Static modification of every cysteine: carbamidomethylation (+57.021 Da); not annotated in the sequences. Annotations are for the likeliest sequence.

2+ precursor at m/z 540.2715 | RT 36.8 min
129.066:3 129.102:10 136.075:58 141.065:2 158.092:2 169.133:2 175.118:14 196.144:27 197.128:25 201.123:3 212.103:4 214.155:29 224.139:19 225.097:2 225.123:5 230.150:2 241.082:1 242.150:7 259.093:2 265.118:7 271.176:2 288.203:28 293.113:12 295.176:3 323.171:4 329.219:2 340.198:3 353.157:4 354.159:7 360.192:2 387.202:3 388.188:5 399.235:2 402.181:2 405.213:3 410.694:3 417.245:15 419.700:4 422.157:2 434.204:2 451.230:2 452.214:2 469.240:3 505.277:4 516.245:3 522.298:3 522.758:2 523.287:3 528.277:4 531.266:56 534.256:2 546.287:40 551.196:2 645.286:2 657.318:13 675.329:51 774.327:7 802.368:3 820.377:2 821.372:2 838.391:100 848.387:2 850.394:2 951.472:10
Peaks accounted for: 175.12 is y1 +R; 288.20 is y2 +I; 417.25 is y3 +E; 546.29 is y4 +E; 675.33 is y5 +E; 838.39 is y6 +Y; 419.70 is y6++; 951.47 is y7 +L; 242.15 is b2 +QL; 405.21 is b3 +Y; 534.26 is b4 +E; 158.09 is y1-NH3; 271.18 is y2-NH3; 399.24 is y3-H2O; 528.28 is y4-H2O; 657.32 is y5-H2O; 820.38 is y6-H2O; 821.37 is y6-NH3; 410.69 is y6-H2O++; 224.14 is b2-H2O; 225.12 is b2-NH3; 387.20 is b3-H2O; 388.19 is b3-NH3; 516.25 is b4-H2O; 645.29 is b5-H2O; 774.33 is b6-H2O; 214.16 is a2; 531.27 is precursor-H2O++; 241.08 is internal EE-H2O; 259.09 is internal EE; 265.12 is internal YE-CO; 293.11 is internal YE; 422.16 is internal YEE; 551.20 is internal YEEE; 136.08 is immonium Y
Top candidate: QLYEEEIR (high)
Modified residues: none
Elemental formula: C47H74N12O17
Bond coverage: 7 of 7
Protein match: Keratin, type II cytoskeletal 8 (KRT8, P05787)
Taxon: Homo sapiens

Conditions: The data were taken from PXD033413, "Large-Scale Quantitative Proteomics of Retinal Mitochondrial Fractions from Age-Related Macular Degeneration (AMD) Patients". Sample from Homo sapiens. The digesting enzyme was trypsin. Note that the instrument was Orbitrap Fusion Lumos.